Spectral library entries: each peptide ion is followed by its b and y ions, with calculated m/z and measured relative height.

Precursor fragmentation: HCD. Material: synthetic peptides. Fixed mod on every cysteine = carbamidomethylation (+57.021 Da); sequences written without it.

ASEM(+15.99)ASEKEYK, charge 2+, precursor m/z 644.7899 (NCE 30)
147.113: 75 "y1" | 159.076: 15 "b2" | 288.119: 9 "b3" | 310.176: 100 "y2" | 439.219: 11 "y3" | 501.234: 47 "y8(2+)" | 565.755: 53 "y9(2+)" | 567.314: 28 "y4" | 609.271: 83 "y10(2+)" | 696.356: 12 "y5"
783.388: 53 "y6" | 854.425: 71 "y7" | 979.404: 41 "b9" | 1001.461: 50 "y8" | 1130.503: 12 "y9" | 1142.467: 29 "b10"

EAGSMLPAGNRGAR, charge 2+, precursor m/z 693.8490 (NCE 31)
175.119: 40 "y1" | 399.720: 40 "y8(2+)" | 629.328: 100 "y13(2+)" | 798.433: 80 "y8"

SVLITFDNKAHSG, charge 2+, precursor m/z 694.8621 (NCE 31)
163.071: 2 "y2" | 187.108: 65 "b2" | 300.130: 14 "y3" | 300.192: 100 "b3" | 371.167: 6 "y4" | 413.276: 12 "b4" | 438.204: 5 "y8(2+)" | 488.728: 20 "y9(2+)" | 499.262: 5 "y5" | 514.324: 6 "b5"
545.270: 18 "y10(2+)" | 601.812: 30 "y11(2+)" | 613.305: 12 "y6" | 613.830: 7 "b11(2+)" | 651.346: 2 "y12(2+)" | 657.346: 2 "b12(2+)" | 728.332: 19 "y7" | 875.401: 31 "y8" | 976.448: 87 "y9" | 1089.532: 30 "y10"
1202.616: 12 "y11"

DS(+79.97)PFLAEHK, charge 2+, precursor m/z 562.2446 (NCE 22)
147.113: 11 "y1" | 283.033: 37 "b2" | 284.172: 22 "y2" | 413.214: 14 "y3" | 421.232: 100 "y7(2+)" | 484.251: 56 "y4" | 527.154: 21 "b4" | 597.336: 33 "y5" | 640.238: 11 "b5" | 711.275: 6 "b6"
744.404: 19 "y6" | 840.318: 5 "b7" | 841.457: 54 "y7" | 977.376: 6 "b8"

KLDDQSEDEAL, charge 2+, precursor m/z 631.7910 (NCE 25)
132.102: 38 "y1" | 203.139: 42 "y2" | 242.186: 2 "b2" | 332.182: 2 "y3" | 357.213: 5 "b3" | 447.209: 2 "y4" | 466.204: 14 "b8(2+)" | 472.240: 5 "b4" | 530.725: 34 "b9(2+)" | 566.244: 19 "b10(2+)"
600.299: 9 "b5" | 663.283: 2 "y6" | 687.331: 7 "b6" | 816.373: 21 "b7" | 931.400: 29 "b8" | 1060.443: 100 "b9" | 1131.480: 64 "b10"

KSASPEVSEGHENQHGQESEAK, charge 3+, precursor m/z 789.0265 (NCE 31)
147.113: 16 "y1" | 216.134: 8 "b2" | 218.150: 32 "y2" | 374.203: 17 "b4" | 434.225: 14 "y4" | 443.207: 8 "y8(2+)" | 564.257: 11 "y10(2+)" | 619.786: 18 "b12(2+)" | 699.367: 9 "b7" | 725.819: 10 "y13(2+)"
740.837: 13 "b14(2+)" | 748.347: 45 "y7" | 809.366: 10 "b15(2+)" | 833.856: 21 "y15(2+)" | 883.390: 11 "y16(2+)" | 885.406: 29 "y8" | 915.442: 8 "b9" | 947.912: 8 "y17(2+)" | 966.428: 10 "b18(2+)" | 972.463: 8 "b10"
996.438: 100 "y18(2+)" | 1039.954: 27 "y19(2+)" | 1074.465: 15 "b20(2+)" | 1075.473: 35 "y20(2+)" | 1109.983: 20 "b21(2+)" | 1118.989: 61 "y21(2+)" | 1256.550: 13 "y11"

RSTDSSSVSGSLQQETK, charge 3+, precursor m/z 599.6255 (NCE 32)
147.113: 17 "y1" | 248.160: 12 "y2" | 274.127: 4 "b5(2+)" | 345.188: 4 "b3" | 373.706: 4 "y6(2+)" | 377.203: 9 "y3" | 417.222: 3 "y7(2+)" | 445.733: 4 "y8(2+)" | 454.209: 14 "b9(2+)" | 460.215: 20 "b4"
489.249: 6 "y9(2+)" | 505.262: 18 "y4" | 538.783: 2 "y10(2+)" | 547.247: 12 "b5" | 633.320: 34 "y5" | 634.279: 20 "b6" | 721.311: 100 "b7" | 746.404: 22 "y6" | 820.380: 41 "b8" | 833.436: 22 "y7"
890.458: 56 "y8" | 907.412: 8 "b9" | 964.433: 7 "b10" | 977.490: 89 "y9" | 1051.465: 10 "b11" | 1076.558: 5 "y10"

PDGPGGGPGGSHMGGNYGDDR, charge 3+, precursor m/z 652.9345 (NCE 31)
175.119: 44 "y1" | 213.087: 56 "b2" | 270.108: 42 "b3" | 290.146: 83 "y2" | 367.161: 7 "b4" | 462.194: 11 "y4" | 481.204: 5 "b6" | 487.210: 28 "b12(2+)" | 538.226: 7 "b7" | 561.225: 23 "y10(2+)"
625.258: 16 "y5" | 633.252: 7 "y12(2+)" | 635.278: 6 "b8" | 666.773: 5 "b16(2+)" | 710.289: 48 "y14(2+)" | 738.800: 31 "y15(2+)" | 739.301: 41 "y6" | 767.310: 36 "y16(2+)" | 795.821: 42 "y17(2+)" | 796.322: 68 "y7"
836.353: 14 "b11" | 844.348: 53 "y18(2+)" | 853.344: 100 "y8" | 872.858: 72 "y19(2+)" | 930.372: 42 "y20(2+)" | 973.412: 8 "b12" | 984.384: 49 "y9" | 1121.443: 13 "y10" | 1208.475: 7 "y11" | 1265.496: 5 "y12"

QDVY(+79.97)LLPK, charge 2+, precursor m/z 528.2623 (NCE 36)
147.113: 18 "y1" | 244.093: 5 "b2" | 244.166: 100 "y2" | 343.161: 2 "b3" | 357.250: 12 "y3" | 406.720: 5 "y6(2+)" | 470.334: 5 "y4" | 586.191: 2 "b4" | 699.275: 1 "b5" | 713.363: 17 "y5"
812.432: 4 "y6" | 927.459: 2 "y7"